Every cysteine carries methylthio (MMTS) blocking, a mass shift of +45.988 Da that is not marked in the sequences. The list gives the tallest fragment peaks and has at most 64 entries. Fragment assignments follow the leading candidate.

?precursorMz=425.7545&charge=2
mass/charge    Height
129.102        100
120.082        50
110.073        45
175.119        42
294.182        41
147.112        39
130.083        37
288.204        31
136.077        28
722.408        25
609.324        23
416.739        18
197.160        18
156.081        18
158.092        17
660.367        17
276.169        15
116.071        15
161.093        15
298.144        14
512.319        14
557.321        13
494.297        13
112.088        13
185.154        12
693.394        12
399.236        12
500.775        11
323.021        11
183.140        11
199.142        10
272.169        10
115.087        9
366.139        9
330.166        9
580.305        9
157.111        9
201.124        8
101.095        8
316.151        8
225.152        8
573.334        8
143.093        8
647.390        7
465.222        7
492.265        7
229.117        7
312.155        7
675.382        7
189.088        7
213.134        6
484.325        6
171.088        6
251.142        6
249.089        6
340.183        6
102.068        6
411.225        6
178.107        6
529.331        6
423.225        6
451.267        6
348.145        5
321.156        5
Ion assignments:
- 147.11: y1
- 294.18: y2
- 494.30: y4
- 609.32: y5
- 722.41: y6
- 129.10: y1-H2O
- 276.17: y2-H2O
- 340.18: b3-NH3
- 312.16: internal IDT-H2O
- 316.15: internal DTV
- 330.17: internal IDT
- 120.08: imm(F)
Possible identities: {"KIDTVFK": "99%"}
Modifications: none; Chemical formula: C40H67N9O11; Precursor error: -1.8 ppm; Bond coverage: 5 of 6; Stretches of unproven order: T4-V5

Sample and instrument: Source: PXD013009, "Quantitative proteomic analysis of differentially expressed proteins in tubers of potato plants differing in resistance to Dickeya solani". Origin (species): Solanum tuberosum. The study compares tuber proteomes of potato cultivars and diploid Solanum hybrid clones that are highly resistant or susceptible to the soft-rot bacterium Dickeya solani. Tubers were wounded and inoculated with bacteria, mock-inoculated with water, or left intact, and sampled 8 hours later for label-free proteomics. Conditions of this sample: material: tuber tissue. Protein cleavage by trypsin. Mass spectrometer used: Q Exactive.